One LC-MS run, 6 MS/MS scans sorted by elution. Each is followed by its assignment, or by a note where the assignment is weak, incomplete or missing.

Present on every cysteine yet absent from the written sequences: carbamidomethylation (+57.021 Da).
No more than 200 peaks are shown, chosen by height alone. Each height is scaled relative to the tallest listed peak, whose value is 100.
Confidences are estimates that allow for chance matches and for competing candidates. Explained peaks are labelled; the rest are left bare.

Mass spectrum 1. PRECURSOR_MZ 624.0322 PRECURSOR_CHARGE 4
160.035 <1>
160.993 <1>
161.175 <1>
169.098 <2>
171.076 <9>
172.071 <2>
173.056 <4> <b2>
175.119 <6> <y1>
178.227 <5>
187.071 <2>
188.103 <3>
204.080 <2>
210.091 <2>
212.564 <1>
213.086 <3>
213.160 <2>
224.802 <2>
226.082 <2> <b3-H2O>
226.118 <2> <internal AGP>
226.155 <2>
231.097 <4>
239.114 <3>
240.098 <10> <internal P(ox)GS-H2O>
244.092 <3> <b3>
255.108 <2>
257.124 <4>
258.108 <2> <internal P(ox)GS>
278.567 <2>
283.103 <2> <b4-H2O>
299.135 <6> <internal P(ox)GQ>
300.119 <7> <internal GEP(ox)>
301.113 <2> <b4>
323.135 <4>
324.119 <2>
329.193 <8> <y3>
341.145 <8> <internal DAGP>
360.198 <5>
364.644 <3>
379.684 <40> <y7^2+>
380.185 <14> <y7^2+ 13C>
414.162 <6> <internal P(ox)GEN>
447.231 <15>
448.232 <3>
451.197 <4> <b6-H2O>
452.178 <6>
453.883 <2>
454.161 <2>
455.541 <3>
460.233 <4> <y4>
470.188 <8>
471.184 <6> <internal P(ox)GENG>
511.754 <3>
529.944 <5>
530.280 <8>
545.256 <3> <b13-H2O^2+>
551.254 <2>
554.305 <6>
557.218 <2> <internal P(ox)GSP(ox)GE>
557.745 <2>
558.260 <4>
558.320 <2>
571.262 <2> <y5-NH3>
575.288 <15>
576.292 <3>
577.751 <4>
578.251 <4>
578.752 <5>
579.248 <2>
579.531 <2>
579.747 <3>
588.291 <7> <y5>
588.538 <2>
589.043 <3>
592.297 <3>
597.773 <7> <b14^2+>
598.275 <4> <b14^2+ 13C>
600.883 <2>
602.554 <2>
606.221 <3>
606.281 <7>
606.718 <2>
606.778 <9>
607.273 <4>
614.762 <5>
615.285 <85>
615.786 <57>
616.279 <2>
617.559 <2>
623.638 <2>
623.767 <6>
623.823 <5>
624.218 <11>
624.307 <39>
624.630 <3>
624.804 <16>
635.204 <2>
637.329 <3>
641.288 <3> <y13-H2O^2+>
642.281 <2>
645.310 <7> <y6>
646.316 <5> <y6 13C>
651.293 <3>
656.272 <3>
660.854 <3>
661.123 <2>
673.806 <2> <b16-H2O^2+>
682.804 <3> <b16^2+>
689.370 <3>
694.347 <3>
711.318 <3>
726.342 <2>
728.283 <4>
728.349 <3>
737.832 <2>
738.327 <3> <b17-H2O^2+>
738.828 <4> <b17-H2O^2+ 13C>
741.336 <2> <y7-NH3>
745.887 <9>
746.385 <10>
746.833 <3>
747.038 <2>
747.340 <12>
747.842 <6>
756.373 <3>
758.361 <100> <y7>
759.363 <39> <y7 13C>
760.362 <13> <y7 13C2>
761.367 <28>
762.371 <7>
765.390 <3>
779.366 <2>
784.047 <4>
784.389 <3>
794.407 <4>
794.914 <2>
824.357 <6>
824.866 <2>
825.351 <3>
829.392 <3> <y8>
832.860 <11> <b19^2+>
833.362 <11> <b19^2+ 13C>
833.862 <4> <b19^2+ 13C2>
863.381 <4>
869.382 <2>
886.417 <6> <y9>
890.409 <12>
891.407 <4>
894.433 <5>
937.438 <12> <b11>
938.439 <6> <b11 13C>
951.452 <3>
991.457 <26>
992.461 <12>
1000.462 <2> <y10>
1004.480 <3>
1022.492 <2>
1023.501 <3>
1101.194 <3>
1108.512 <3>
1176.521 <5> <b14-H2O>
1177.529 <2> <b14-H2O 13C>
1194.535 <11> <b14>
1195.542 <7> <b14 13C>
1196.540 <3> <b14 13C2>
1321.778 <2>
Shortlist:
  GDAGPAGPKGEP(ox)GSP(ox)GENGAP(ox)GQMGPR 70%

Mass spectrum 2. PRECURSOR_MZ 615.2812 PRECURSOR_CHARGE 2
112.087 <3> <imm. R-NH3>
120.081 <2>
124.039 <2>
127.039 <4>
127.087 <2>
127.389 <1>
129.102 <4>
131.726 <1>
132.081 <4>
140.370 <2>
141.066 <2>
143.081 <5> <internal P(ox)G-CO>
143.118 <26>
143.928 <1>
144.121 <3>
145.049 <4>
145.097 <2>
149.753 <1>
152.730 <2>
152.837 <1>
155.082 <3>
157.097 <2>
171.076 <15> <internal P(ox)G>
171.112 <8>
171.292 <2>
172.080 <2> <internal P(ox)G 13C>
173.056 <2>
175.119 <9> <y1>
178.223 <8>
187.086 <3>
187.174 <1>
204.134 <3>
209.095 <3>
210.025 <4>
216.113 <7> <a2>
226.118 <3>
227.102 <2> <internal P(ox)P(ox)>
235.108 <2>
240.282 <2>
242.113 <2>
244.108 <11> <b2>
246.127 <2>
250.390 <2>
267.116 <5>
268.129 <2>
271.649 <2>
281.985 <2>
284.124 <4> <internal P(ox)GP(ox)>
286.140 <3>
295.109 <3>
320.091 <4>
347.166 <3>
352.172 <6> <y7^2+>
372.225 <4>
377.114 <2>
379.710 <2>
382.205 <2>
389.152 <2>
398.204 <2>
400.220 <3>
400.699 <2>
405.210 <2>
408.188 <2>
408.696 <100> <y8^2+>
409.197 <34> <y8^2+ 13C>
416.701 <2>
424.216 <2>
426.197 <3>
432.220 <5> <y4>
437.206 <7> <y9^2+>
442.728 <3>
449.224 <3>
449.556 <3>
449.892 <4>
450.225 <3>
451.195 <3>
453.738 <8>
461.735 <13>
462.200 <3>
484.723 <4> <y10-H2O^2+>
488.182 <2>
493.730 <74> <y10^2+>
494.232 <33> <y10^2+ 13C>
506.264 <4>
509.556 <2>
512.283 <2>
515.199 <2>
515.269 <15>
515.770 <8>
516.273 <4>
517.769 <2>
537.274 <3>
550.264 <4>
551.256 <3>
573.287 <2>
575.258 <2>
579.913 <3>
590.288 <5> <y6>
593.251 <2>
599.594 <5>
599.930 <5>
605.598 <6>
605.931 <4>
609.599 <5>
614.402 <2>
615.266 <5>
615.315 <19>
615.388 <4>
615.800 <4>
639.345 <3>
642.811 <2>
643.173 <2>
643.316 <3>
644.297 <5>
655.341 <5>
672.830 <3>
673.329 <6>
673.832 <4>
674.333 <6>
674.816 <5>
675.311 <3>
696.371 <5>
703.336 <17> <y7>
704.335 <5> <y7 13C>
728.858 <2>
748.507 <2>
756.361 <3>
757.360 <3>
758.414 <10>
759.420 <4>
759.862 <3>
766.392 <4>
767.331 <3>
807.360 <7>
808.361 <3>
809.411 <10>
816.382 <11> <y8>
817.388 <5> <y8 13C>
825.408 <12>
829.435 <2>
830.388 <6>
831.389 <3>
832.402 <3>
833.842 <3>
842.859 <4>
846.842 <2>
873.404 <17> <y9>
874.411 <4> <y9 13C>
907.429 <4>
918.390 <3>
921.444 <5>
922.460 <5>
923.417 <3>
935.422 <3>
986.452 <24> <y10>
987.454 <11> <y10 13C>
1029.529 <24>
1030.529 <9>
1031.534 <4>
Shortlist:
  GWP(ox)GP(ox)P(ox)GTP(ox)GSR 75%

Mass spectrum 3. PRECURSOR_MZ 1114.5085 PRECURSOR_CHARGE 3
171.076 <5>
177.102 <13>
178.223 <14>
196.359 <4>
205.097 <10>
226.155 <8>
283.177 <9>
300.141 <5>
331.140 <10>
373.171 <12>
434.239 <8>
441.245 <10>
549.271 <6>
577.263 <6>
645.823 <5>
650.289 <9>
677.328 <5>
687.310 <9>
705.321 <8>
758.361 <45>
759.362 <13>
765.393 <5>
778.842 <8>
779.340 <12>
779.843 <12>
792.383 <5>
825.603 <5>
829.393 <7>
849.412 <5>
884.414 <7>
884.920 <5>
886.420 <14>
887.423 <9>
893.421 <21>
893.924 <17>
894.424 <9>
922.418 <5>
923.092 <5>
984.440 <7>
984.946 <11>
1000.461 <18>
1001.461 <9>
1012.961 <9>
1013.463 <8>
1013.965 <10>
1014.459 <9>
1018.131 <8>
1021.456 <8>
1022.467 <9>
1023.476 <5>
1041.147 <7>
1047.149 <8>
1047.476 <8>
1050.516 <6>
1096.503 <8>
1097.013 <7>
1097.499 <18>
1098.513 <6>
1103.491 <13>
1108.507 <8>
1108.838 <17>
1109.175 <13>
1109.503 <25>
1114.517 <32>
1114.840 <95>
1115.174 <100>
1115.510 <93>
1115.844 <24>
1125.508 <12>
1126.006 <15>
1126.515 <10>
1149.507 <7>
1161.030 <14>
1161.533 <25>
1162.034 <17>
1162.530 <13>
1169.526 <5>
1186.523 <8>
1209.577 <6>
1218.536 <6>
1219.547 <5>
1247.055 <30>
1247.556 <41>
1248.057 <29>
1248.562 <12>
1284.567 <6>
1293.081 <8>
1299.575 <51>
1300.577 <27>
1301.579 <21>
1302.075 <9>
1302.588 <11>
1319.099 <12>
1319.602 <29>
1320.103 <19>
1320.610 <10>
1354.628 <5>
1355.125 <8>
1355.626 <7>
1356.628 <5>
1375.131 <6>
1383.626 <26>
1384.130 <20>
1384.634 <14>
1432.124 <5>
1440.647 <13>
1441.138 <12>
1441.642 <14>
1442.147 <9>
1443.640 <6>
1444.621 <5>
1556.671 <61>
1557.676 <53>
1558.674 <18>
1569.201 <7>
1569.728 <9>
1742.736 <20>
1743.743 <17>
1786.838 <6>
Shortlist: none found

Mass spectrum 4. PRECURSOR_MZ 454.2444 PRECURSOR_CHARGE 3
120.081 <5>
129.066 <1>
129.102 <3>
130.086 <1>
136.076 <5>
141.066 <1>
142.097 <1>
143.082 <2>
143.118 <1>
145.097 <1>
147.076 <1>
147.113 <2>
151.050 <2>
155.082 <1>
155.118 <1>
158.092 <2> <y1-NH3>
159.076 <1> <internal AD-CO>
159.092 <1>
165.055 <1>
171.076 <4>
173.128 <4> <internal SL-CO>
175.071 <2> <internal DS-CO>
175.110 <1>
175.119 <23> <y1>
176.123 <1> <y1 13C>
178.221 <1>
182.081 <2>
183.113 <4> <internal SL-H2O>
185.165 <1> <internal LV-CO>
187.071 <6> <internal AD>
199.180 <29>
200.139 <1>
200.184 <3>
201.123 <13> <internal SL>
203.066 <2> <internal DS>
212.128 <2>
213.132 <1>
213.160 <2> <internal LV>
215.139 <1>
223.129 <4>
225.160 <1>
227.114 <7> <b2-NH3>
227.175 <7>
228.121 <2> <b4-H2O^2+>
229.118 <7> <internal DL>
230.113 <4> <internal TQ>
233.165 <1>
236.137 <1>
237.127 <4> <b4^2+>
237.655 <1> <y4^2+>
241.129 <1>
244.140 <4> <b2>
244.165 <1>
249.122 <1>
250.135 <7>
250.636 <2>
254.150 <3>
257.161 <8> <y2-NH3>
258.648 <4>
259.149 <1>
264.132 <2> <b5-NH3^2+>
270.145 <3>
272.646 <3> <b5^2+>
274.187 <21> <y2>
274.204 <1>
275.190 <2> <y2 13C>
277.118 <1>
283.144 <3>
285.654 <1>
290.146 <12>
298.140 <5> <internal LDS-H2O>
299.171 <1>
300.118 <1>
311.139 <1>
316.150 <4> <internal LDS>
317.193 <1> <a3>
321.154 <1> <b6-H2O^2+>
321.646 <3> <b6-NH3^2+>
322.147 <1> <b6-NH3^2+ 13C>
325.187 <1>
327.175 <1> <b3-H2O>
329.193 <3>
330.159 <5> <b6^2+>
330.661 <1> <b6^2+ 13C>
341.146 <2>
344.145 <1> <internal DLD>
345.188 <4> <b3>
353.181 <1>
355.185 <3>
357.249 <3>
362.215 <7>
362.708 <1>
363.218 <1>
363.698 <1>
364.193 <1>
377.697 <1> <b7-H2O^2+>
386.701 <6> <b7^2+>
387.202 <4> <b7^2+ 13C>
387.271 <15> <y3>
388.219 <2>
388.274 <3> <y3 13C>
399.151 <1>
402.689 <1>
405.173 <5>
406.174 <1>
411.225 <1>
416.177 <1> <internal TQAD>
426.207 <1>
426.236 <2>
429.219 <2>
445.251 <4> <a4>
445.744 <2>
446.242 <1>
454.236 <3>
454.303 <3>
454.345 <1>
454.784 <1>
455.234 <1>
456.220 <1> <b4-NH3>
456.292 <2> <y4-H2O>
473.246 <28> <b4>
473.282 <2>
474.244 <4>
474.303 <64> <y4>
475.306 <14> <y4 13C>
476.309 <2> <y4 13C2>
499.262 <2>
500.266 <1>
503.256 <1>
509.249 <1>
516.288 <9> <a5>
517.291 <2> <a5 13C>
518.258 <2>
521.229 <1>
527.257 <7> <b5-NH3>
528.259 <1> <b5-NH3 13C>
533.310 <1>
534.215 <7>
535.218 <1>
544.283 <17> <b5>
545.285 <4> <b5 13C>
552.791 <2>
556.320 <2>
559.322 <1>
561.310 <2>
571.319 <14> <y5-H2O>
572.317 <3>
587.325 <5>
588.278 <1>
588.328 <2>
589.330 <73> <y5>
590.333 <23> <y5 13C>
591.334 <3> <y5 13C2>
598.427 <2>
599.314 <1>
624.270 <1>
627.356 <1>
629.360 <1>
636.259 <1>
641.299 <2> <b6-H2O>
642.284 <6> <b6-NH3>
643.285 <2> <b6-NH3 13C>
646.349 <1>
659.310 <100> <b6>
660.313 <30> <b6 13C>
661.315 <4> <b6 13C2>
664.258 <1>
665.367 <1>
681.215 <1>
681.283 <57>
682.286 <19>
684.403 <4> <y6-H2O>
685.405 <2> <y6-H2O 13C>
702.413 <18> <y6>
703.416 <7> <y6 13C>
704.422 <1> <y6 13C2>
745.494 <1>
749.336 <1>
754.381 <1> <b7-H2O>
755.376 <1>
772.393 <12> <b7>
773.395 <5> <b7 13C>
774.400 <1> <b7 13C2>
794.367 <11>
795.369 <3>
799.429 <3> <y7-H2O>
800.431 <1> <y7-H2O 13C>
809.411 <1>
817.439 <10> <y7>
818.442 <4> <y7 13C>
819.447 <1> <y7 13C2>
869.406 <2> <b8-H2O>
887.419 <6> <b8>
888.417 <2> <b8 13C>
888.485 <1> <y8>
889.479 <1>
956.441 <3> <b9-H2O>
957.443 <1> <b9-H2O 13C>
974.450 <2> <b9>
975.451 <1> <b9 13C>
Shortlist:
  SRTQADLDSLVR 99%

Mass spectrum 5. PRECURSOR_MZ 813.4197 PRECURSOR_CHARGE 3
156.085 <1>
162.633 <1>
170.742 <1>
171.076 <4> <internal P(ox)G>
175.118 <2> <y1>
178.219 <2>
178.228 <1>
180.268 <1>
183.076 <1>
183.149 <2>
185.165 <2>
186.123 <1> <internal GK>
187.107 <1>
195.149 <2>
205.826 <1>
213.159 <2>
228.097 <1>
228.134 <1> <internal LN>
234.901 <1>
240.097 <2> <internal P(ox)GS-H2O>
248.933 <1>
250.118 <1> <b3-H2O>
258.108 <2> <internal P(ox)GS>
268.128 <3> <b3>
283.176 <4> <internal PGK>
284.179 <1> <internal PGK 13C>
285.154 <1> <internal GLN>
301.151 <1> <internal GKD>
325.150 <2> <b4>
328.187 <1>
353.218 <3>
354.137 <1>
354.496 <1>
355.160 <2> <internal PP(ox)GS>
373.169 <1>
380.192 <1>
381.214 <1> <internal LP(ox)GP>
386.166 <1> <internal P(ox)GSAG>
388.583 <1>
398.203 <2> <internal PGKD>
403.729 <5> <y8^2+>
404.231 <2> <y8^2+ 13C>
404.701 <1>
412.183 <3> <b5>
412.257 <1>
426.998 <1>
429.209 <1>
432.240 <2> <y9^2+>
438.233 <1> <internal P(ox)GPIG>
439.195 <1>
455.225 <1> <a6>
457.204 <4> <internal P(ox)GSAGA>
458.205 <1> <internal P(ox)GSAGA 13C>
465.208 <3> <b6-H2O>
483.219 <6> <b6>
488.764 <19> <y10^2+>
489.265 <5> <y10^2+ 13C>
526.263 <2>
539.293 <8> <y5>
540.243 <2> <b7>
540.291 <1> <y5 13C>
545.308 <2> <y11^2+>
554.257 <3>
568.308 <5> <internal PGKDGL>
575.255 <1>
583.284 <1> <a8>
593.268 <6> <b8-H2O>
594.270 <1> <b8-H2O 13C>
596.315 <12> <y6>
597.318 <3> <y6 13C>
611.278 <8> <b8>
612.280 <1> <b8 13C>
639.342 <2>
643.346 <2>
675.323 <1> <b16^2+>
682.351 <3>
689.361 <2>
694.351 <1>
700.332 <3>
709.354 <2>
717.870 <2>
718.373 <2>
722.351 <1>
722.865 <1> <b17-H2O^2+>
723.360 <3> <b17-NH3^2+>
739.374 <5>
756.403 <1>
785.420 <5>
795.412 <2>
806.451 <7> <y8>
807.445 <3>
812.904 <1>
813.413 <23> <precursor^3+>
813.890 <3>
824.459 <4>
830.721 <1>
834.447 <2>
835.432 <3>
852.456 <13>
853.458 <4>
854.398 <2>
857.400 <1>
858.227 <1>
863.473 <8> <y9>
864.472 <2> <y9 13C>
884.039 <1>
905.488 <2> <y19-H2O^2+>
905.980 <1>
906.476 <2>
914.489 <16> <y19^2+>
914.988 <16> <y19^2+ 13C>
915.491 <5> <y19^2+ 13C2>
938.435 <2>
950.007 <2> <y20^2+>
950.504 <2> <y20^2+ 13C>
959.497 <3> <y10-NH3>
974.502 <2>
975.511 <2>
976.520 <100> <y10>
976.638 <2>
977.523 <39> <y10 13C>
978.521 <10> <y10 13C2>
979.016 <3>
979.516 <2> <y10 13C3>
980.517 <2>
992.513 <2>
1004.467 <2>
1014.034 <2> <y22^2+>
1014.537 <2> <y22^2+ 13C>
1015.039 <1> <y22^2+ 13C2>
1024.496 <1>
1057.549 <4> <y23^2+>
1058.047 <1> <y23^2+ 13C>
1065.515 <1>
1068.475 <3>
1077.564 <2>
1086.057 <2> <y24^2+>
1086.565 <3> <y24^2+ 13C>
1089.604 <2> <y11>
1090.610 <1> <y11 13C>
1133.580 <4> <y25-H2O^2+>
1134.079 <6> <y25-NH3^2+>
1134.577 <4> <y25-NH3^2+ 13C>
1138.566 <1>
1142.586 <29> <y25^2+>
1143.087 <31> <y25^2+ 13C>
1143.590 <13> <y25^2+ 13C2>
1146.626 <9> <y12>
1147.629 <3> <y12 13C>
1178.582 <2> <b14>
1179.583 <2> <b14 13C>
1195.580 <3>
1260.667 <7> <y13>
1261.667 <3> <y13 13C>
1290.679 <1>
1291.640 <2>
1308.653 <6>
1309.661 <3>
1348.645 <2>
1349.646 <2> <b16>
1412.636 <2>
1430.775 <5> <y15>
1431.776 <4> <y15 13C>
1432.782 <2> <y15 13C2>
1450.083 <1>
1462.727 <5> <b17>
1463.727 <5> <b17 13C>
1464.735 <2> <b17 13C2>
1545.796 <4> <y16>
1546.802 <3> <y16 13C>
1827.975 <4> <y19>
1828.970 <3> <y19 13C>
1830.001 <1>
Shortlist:
  GPP(ox)GSAGAPGKDGLNGLP(ox)GPIGPP(ox)GPR 65%

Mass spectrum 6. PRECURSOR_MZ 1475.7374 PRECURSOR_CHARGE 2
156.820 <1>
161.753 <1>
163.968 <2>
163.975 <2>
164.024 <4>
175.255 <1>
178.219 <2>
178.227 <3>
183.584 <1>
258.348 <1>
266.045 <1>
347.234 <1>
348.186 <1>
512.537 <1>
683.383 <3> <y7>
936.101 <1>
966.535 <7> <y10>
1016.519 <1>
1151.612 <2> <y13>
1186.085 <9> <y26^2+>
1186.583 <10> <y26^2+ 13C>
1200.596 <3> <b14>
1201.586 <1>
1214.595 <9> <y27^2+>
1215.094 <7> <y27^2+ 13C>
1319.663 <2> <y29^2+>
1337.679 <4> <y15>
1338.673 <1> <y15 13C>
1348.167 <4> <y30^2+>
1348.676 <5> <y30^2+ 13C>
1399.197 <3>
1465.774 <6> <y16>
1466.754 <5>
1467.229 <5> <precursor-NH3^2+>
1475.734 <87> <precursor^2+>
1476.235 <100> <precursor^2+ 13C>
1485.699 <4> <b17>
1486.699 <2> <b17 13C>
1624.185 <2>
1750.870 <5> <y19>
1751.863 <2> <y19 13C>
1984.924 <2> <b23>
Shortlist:
  GPTGPIGPP(ox)GPAGQP(ox)GDKGEGGAP(ox)GLP(ox)GIAGPR 30%

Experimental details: The analysed material came from Homo sapiens. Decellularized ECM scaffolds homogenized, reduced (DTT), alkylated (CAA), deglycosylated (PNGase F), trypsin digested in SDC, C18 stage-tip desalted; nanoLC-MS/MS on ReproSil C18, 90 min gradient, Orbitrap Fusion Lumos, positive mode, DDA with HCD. The proteins were cleaved with trypsin. Spectra from Orbitrap Fusion Lumos, fragmentation method HCD.